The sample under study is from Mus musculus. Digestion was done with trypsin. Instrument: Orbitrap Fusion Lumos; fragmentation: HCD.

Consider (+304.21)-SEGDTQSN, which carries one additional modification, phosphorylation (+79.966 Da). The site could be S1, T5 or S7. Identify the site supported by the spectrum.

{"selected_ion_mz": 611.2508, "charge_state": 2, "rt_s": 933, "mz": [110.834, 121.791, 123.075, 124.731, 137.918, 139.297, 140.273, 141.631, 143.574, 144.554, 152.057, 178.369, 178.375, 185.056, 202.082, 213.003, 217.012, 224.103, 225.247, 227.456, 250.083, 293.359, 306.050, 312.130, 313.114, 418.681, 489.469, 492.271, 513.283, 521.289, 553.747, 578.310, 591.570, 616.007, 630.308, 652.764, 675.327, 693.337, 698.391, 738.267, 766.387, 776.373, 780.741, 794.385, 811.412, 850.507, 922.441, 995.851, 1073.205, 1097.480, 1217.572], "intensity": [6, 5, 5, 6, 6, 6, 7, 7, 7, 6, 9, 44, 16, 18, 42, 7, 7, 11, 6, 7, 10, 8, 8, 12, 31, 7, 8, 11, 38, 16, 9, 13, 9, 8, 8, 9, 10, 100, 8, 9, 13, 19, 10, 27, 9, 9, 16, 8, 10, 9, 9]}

Localization to S7 is in line with b5 at 794.385 and b6 at 922.441; localization to T5 is not. Ion(s) b2 at 521.289, b4 at 693.337 and b5 at 794.385: match for S7, no match for S1. It is on S7, making the peptide (+304.21)-SEGDTQS(+79.97)N.

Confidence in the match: confident
Ion assignments: 202.082 -> y2-H3PO4; 521.289 -> b2; 578.310 -> b3; 675.327 -> b4-H2O; 693.337 -> b4; 766.387 -> a5; 776.373 -> b5-H2O; 794.385 -> b5; 922.441 -> b6